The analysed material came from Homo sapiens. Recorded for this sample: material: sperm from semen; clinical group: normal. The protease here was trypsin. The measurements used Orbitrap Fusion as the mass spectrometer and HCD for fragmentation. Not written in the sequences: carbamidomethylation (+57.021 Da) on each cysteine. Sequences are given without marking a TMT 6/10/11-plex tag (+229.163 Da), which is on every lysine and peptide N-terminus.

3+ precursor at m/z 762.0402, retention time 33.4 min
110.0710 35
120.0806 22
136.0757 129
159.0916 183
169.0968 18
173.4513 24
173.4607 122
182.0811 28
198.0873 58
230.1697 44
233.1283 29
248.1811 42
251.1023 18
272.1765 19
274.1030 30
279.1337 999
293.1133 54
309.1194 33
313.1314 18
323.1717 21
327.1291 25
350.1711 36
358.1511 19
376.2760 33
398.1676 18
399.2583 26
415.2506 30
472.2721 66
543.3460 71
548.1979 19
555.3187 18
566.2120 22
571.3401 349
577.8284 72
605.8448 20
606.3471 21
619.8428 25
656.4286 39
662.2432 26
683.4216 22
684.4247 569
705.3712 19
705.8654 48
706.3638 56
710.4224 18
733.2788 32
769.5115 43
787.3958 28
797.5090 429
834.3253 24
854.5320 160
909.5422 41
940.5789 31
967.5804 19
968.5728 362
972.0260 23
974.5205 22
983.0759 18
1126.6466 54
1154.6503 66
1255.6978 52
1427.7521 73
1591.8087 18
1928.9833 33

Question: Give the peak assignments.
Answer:
ion	m/z
immonium Y	136.0757
immonium W	159.0916
internal AP	169.0968
y1	182.0811
cleaved tag	230.1697
internal TGD	274.1030
y2	279.1337
internal YE	293.1133
y3	350.1711
internal GNW	358.1511
b2	415.2506
b3	472.2721
a4	543.3460
b4	571.3401
a5	656.4286
b5	684.4247
a6	769.5115
b6	797.5090
b7	854.5320
a8	940.5789
b8	968.5728
b9	1154.6503
b10	1255.6978
b12	1427.7521

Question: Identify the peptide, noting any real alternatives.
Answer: GQGVLIGNWTGDYEGGTAPY (99%)

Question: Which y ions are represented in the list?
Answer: y1, y2 and y3.

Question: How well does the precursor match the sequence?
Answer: The calculated value is m/z 762.0410, and the resulting error is -1.0 ppm.

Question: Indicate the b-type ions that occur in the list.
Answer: b2, b3, b4, b5, b6, b7, b8, b9, b10 and b12.